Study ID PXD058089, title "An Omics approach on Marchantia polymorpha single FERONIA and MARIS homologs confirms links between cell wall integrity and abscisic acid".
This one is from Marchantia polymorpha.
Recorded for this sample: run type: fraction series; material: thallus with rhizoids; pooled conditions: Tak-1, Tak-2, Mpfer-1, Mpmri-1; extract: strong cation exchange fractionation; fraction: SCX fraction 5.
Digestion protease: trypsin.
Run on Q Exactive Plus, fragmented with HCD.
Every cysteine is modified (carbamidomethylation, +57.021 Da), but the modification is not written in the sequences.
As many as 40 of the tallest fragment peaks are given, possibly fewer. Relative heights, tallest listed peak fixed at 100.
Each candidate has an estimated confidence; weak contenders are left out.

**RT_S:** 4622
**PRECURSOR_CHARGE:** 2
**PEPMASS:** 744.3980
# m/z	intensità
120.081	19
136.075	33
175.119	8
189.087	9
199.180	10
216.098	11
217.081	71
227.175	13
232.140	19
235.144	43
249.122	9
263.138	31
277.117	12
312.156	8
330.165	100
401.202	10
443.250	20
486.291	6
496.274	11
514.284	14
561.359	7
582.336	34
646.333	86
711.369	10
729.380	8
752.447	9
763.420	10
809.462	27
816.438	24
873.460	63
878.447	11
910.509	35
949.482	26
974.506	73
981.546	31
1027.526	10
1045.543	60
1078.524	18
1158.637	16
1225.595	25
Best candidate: SELLATGGIPM(ox)GIGR
Assignment confidence: 99%
Modified residues: oxidation on M11 | Formula: C63H110N18O21S | Mass error: +0.1 ppm | Share of listed intensity explained: 75% | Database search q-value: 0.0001 | Stretches of unproven order: S1-E2, P10-I13
Matched peaks: b3 at 330.17; y6 at 646.33; y10 at 974.51; b2 at 217.08; y9 at 873.46; y11 at 1045.54; y10-CH4SO at 910.51; y6-CH4SO at 582.34; y11-CH4SO at 981.55; y9-CH4SO at 809.46; y8 at 816.44; b4 at 443.25; y2 at 232.14; y12 at 1158.64; b5 at 514.28; int. LL at 227.18; b5-H2O at 496.27; int. TGG at 216.10; b8-H2O at 711.37; int. LL-CO at 199.18; y11-H2O at 1027.53; a2 at 189.09; y1 at 175.12; b3-H2O at 312.16; b8 at 729.38; a5 at 486.29
Another precursor seems to contribute: VYFEADSDSLLTK, 2+, precursor 744.37. Ions: b2 at 263.14; y5 at 561.36; y7 at 763.42; y8 at 878.45; y9 at 949.48; y10 at 1078.52; y11 at 1225.60